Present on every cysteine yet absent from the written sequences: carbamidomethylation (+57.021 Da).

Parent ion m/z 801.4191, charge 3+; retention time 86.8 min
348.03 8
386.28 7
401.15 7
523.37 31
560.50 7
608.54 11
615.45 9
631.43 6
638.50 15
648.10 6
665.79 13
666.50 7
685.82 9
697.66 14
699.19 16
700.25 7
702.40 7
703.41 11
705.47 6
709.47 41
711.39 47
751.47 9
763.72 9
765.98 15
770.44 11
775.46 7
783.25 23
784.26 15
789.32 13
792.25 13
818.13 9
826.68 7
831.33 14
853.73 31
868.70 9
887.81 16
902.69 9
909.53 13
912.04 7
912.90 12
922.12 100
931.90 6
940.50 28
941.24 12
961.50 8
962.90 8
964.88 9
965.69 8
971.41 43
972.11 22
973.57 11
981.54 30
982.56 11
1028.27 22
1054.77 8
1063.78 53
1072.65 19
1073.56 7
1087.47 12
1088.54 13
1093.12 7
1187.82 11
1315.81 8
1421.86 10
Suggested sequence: YIALVHGNIPHDYGTIDAPIGR[Label:13C(6)15N(4)]
Est. probability: 99%
Other contenders: none close
Formula: C103[13C]6H166N26[15N]4O31
Error: -2.6 ppm
Bond coverage: 12 of 21
Protein: Pseudouridine synthase (NWMN_1108, A0A0H3K874)
Protein positions: 171-192
Organism: Staphylococcus aureus
Observed mass: 2401.235 Da
Order not shown by the fragments: Y1-I2, G7-I9, P10-H11, G14-T15, A18-R22
Peak identities: 523.37 (y5), 560.50 (b5), 608.54 (b11++), 638.50 (y6), 648.10 (y18+++), 665.79 (b12++), 685.82 (y19+++), 702.40 (y13-H2O++), 709.47 (y20+++), 711.39 (y13++), 751.47 (y7), 826.68 (b15++), 853.73 (y16++), 909.53 (y9), 922.12 (y17++), 940.50 (b17++), 971.41 (y18++), 981.54 (b9), 982.56 (b9 isotope), 1028.27 (y19++), 1054.77 (y20-H2O++), 1063.78 (y20++), 1072.65 (y10), 1073.56 (y10 isotope), 1421.86 (y13)

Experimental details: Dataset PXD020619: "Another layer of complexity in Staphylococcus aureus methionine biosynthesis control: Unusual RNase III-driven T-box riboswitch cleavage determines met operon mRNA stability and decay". This sample is of Staphylococcus aureus subsp. aureus str. Newman origin. Proteins were proteolysed with trypsin. Fragmentation was carried out by CID. Fragment masses are of low resolution, good to about 0.5 m/z.